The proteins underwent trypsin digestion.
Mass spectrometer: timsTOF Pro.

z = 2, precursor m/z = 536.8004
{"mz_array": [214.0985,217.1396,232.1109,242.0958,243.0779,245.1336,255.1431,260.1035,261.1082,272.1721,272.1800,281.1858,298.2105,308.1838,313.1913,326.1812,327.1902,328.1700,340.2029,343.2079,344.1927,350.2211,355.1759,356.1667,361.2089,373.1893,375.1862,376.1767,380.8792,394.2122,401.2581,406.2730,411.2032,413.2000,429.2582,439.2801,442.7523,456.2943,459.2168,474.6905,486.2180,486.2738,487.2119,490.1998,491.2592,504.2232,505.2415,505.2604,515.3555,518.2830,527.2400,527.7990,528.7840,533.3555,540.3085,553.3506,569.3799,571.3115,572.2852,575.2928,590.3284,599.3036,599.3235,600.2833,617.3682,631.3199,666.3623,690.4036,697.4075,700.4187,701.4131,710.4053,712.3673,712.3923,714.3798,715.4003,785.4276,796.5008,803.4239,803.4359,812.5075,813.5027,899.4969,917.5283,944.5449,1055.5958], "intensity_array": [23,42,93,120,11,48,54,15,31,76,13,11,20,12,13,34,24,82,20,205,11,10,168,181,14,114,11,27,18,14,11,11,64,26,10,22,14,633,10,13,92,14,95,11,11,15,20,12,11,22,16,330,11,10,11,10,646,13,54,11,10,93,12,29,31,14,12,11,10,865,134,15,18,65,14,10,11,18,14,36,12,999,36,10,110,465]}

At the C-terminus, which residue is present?
R = arginine.

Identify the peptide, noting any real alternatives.
QMIMILAPR (fairly confident)

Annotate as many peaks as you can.
272.17 (y2), 343.21 (y3), 456.29 (y4), 569.38 (y5), 700.42 (y6), 813.50 (y7), 944.54 (y8), 260.10 (b2), 373.19 (b3), 504.22 (b4), 255.14 (y2-NH3), 326.18 (y3-NH3), 242.10 (b2-H2O), 243.08 (b2-NH3), 355.18 (b3-H2O), 356.17 (b3-NH3), 486.22 (b4-H2O), 487.21 (b4-NH3), 599.30 (b5-H2O), 600.28 (b5-NH3), 712.39 (b6-H2O), 232.11 (a2), 527.80 (precursor-H2O++), 245.13 (int. MI), 298.21 (int. ILA)

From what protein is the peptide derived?
Translation initiation factor IF-3 (infC, B8H312), residues 165 to 173.

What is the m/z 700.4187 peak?
What appears at m/z 700.4187 is y6, namely the last 6 residues (MILAPR), charge 1+.

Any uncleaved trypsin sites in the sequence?
No site was missed.